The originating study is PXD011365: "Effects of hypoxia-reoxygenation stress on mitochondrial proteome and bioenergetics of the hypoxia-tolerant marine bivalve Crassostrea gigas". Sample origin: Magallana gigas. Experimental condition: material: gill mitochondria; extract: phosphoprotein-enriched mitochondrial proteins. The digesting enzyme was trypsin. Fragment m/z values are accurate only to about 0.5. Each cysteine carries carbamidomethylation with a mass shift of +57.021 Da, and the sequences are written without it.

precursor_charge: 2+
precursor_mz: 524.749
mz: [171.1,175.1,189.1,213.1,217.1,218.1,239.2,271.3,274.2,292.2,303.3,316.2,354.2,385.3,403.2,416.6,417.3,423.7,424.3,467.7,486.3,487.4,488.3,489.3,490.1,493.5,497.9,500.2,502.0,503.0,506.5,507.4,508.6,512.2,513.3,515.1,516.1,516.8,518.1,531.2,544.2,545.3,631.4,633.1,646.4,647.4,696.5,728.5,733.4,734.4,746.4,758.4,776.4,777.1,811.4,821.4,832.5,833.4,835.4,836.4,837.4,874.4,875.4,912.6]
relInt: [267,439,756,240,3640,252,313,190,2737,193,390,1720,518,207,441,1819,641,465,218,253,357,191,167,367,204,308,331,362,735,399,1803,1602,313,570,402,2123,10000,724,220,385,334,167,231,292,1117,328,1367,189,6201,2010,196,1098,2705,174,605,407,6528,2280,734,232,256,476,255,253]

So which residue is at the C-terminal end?
Arginine (R).

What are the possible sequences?
1. SEVSDDLQR - high, 99%

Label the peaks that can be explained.
y(1) 175.1, a(2) 189.1, b(2) 217.1, y(2) 303.3, b(3) 316.2, b(4)-H2O 385.3, b(4) 403.2, y(7)^2 416.6, b(5)-H2O 500.2, precursor-H2O^2 516.1, y(5) 646.4, y(5)+i 647.4, y(6) 733.4, y(6)+i 734.4, b(7) 746.4, y(7) 832.5, y(7)+i 833.4, b(8) 874.4, b(8)+i 875.4

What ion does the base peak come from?
That peak, m/z 516.1, is precursor-H2O^2: the whole peptide after loss of water.